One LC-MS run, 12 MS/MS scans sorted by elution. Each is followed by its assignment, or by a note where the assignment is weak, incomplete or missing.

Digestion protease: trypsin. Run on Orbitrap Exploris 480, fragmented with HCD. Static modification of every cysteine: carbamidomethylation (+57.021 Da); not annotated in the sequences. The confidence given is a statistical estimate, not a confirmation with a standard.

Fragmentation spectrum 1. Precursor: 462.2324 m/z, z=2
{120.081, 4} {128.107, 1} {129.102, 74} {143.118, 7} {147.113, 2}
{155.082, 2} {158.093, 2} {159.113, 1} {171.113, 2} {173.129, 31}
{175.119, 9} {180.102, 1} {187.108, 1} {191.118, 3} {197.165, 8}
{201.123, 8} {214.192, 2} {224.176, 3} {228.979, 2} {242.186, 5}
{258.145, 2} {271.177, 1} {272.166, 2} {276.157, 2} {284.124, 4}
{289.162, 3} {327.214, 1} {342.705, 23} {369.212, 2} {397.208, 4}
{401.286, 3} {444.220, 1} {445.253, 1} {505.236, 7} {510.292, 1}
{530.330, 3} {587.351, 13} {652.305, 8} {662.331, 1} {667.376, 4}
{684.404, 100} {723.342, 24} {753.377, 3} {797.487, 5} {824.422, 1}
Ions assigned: {"175.12": "y_1", "289.16": "y_2", "505.24": "y_4", "652.31": "y_5", "723.34": "y_6", "201.12": "b_2", "158.09": "y_1-NH3", "173.13": "a_2", "120.08": "imm. F"}
Match: SIAFSENR
Conf.: 85%
Runners-up: none

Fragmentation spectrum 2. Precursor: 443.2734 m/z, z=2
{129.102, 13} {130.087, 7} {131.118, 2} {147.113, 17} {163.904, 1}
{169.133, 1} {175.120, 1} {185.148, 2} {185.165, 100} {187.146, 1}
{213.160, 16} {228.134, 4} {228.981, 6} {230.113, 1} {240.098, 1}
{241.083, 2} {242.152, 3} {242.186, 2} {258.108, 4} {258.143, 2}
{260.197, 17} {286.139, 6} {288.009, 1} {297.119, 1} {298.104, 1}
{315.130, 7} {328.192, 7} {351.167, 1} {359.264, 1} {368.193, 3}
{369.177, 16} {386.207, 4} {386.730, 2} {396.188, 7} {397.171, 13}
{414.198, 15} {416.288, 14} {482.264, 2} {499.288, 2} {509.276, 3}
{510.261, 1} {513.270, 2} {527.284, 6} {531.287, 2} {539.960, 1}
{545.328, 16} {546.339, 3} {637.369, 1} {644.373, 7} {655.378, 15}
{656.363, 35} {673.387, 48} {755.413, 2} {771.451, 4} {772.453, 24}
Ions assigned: {"147.11": "y_1", "260.20": "y_2", "359.26": "y_3", "416.29": "y_4", "545.33": "y_5", "673.39": "y_6", "772.45": "y_7", "386.73": "y_7++", "213.16": "b_2", "527.28": "b_5", "129.10": "y_1-H2O", "130.09": "y_1-NH3", "242.19": "y_2-H2O", "655.38": "y_6-H2O", "656.36": "y_6-NH3", "328.19": "y_6-H2O++", "509.28": "b_5-H2O", "510.26": "b_5-NH3", "185.17": "a_2", "499.29": "a_5", "228.13": "internal VQ", "230.11": "internal QE-CO", "240.10": "internal QE-H2O", "258.11": "internal QE", "286.14": "internal EGV", "297.12": "internal QEG-H2O", "315.13": "internal QEG", "414.20": "internal VQEG"}
Match: LVQEGVIK
Conf.: 99%
Runners-up: none

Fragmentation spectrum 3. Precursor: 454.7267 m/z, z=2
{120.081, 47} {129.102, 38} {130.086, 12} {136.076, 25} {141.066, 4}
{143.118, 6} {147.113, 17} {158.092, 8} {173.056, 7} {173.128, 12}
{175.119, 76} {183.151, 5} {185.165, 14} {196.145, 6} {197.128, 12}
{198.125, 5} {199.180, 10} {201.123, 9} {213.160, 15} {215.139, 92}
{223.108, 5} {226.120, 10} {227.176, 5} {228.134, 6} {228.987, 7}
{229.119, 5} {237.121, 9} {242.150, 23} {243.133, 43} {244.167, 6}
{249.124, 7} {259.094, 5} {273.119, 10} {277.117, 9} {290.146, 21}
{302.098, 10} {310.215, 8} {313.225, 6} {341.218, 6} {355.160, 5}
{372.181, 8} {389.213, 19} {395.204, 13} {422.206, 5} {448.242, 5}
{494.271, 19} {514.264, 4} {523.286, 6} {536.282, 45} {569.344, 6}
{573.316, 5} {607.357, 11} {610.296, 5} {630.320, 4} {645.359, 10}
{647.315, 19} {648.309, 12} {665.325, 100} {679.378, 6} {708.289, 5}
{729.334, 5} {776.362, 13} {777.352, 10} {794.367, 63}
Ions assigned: {"175.12": "y_1", "290.15": "y_2", "389.21": "y_3", "536.28": "y_4", "665.33": "y_5", "794.37": "y_6", "243.13": "b_2", "158.09": "y_1-NH3", "273.12": "y_2-NH3", "647.32": "y_5-H2O", "776.36": "y_6-H2O", "215.14": "a_2", "249.12": "internal EF-CO", "259.09": "internal EE", "277.12": "internal EF", "120.08": "imm. F"}
Match: LEEFVDR with an M+1 precursor
Conf.: 90%
Runners-up: none

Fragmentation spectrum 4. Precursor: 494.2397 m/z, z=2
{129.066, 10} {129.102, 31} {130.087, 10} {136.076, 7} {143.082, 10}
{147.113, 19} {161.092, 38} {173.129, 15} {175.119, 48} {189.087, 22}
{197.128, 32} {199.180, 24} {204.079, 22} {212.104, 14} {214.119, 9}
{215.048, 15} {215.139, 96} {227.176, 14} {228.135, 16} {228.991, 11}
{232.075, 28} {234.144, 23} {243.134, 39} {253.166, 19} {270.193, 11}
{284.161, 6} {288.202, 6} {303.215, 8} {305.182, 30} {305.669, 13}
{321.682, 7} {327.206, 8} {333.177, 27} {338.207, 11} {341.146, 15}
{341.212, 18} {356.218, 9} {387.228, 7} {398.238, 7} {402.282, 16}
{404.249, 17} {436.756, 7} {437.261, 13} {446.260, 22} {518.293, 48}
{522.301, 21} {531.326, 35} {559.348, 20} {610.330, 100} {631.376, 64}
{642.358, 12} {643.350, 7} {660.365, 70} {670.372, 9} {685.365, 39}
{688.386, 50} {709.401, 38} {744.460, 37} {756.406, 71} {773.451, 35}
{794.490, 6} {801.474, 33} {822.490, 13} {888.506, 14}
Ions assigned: -
Match: none found
A peptide near this m/z would explain some peaks: IRPQDVLEEVKR, 3+, precursor 494.62. Ions: y_1 175.12, b_2 270.19, y_2 303.22, y_3 402.28, y_4 531.33, b_5 610.33, y_5 660.37, b_6 709.40, y_6 773.45

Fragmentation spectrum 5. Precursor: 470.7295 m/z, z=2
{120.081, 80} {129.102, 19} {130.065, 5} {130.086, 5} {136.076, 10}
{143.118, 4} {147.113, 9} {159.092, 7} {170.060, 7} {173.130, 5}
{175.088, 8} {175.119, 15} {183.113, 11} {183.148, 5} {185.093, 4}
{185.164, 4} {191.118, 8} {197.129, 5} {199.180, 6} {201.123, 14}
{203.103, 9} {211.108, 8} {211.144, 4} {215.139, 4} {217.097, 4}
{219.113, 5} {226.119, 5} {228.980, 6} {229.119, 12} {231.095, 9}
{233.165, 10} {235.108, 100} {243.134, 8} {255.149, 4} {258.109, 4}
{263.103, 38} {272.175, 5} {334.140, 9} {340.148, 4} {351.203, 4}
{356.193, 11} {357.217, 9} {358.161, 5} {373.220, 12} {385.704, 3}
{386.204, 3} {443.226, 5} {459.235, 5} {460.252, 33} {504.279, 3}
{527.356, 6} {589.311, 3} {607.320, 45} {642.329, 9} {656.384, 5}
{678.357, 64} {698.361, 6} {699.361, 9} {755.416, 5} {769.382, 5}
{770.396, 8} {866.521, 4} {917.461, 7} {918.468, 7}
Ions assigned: {"175.12": "y_1", "373.22": "y_3", "460.25": "y_4", "607.32": "y_5", "678.36": "y_6", "263.10": "b_2", "334.14": "b_3", "356.19": "y_3-NH3", "443.23": "y_4-NH3", "589.31": "y_5-H2O", "235.11": "a_2", "185.09": "internal SP", "191.12": "internal FA-CO", "219.11": "internal FA", "120.08": "imm. F"}
Match: DFAFSPTR
Conf.: 85%
Runners-up: none

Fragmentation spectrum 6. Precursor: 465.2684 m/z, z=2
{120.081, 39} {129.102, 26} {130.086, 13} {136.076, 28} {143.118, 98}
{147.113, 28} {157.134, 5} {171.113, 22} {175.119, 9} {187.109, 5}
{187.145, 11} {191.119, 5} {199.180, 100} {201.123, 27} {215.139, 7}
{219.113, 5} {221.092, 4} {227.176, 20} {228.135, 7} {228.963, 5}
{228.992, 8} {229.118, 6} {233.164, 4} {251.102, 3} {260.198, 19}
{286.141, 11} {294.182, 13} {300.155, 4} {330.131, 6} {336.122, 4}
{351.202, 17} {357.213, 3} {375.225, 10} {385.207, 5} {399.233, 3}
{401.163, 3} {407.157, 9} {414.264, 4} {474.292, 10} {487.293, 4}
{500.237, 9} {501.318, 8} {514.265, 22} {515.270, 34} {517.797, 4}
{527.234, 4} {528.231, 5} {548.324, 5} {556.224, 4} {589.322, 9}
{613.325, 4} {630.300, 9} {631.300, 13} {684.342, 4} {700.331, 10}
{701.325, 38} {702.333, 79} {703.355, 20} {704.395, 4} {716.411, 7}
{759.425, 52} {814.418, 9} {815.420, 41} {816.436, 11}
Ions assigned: {"147.11": "y_1", "260.20": "y_2", "375.23": "y_3", "474.29": "y_4", "589.32": "y_5", "759.43": "y_7", "171.11": "b_2", "228.14": "b_3", "129.10": "y_1-H2O", "130.09": "y_1-NH3", "357.21": "y_3-H2O", "143.12": "a_2", "286.14": "internal GLD", "330.13": "internal DVD", "385.21": "internal VGLD"}
Match: AVGLDVDLK
Conf.: 98%
Runners-up: none

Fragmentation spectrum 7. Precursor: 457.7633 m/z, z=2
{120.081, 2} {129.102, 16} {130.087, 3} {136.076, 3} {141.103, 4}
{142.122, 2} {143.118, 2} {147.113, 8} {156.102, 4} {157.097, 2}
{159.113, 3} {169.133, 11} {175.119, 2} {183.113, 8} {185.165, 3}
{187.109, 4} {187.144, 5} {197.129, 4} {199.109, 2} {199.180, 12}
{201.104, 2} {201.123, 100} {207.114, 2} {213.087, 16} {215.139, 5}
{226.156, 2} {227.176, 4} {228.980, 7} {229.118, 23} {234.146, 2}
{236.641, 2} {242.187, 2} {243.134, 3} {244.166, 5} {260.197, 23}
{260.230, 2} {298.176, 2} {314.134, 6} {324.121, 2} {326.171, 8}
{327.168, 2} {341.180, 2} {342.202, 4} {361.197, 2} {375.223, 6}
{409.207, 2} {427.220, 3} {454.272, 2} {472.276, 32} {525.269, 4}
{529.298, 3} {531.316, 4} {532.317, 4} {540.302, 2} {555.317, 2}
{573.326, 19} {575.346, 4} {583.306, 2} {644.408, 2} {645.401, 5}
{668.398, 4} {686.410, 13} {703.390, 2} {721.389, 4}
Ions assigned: {"147.11": "y_1", "260.20": "y_2", "375.22": "y_3", "472.28": "y_4", "236.64": "y_4++", "573.33": "y_5", "686.41": "y_6", "229.12": "b_2", "342.20": "b_3", "540.30": "b_5", "129.10": "y_1-H2O", "130.09": "y_1-NH3", "242.19": "y_2-H2O", "555.32": "y_5-H2O", "668.40": "y_6-H2O", "201.12": "a_2", "187.14": "internal LT-CO", "197.13": "internal LT-H2O", "199.11": "internal TP", "199.18": "internal LL-CO", "213.09": "internal PD", "215.14": "internal LT", "227.18": "internal LL", "314.13": "internal TPD", "326.17": "internal PDL", "427.22": "internal LTPD"}
Match: DLLTPDLK
Conf.: 95%
Runners-up: none

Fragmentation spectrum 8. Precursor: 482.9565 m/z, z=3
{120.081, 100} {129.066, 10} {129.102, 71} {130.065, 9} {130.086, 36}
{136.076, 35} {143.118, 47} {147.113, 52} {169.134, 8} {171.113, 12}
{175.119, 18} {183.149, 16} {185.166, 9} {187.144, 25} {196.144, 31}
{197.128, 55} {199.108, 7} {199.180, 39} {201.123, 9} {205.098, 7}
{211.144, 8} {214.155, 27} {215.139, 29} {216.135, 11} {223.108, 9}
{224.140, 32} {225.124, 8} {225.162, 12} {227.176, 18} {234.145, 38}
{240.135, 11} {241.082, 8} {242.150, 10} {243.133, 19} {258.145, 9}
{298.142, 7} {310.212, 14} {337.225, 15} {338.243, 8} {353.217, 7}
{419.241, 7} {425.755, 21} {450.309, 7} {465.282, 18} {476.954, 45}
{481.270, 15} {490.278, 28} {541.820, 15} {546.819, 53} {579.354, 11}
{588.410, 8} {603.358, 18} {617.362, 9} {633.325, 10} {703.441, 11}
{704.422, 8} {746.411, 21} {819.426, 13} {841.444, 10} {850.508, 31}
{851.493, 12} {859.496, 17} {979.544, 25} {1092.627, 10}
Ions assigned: -
Match: no confident match

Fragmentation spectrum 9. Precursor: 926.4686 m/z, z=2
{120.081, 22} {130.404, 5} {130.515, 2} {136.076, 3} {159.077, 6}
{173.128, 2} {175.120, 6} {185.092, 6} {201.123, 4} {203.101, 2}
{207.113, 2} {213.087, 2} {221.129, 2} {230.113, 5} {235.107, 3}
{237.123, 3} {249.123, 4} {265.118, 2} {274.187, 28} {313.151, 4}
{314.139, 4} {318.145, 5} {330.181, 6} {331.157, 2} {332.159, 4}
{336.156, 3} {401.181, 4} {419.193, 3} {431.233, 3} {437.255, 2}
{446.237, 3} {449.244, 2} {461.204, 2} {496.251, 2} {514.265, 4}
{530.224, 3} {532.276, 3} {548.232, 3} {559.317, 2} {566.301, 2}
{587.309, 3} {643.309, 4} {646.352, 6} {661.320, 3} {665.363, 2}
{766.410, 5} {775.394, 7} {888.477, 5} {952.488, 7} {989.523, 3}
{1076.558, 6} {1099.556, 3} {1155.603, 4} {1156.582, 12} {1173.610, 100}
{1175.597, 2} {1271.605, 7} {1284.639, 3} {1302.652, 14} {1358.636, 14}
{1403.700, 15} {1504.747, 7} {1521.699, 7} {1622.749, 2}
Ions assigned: -
Match: none found

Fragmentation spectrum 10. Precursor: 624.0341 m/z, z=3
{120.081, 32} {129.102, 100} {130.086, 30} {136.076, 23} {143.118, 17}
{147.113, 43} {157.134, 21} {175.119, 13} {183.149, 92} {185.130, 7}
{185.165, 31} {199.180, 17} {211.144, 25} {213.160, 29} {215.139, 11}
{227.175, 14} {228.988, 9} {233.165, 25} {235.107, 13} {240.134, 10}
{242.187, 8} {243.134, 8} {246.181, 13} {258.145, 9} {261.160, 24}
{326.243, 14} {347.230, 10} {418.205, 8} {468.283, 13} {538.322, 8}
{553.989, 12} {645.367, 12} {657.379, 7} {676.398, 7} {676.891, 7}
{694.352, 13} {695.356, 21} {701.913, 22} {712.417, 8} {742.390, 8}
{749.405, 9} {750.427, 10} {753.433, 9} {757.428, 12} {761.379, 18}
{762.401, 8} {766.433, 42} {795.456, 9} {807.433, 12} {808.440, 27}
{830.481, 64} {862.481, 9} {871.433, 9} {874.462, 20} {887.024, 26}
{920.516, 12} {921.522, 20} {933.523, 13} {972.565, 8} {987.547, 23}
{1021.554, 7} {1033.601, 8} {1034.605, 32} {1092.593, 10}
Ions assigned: -
Match: unassigned

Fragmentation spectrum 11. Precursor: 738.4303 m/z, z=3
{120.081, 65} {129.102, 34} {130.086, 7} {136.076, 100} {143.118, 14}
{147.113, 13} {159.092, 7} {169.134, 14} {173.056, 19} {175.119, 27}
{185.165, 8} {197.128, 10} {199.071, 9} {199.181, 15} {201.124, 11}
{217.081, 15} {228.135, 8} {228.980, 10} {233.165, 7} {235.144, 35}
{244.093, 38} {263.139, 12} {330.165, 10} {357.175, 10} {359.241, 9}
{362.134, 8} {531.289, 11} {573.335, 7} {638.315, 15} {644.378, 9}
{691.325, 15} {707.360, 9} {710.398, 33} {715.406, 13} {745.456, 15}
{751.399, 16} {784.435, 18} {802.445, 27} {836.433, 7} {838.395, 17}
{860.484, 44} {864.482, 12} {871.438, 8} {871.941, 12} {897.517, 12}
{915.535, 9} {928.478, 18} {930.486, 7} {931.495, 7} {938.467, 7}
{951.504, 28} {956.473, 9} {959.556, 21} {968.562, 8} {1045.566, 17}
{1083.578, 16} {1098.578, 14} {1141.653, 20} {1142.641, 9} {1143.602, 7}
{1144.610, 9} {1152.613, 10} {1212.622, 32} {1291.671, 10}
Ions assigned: -
Match: unassigned

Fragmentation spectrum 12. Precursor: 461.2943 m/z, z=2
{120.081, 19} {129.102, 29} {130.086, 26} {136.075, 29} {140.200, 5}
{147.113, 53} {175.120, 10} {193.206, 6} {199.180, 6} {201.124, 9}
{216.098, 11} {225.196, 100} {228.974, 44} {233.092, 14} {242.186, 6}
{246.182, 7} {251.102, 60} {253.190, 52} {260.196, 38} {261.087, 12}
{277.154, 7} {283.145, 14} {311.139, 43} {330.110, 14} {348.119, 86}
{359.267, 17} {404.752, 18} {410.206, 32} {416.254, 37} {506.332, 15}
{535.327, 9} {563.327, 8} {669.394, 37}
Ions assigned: -
Match: unidentified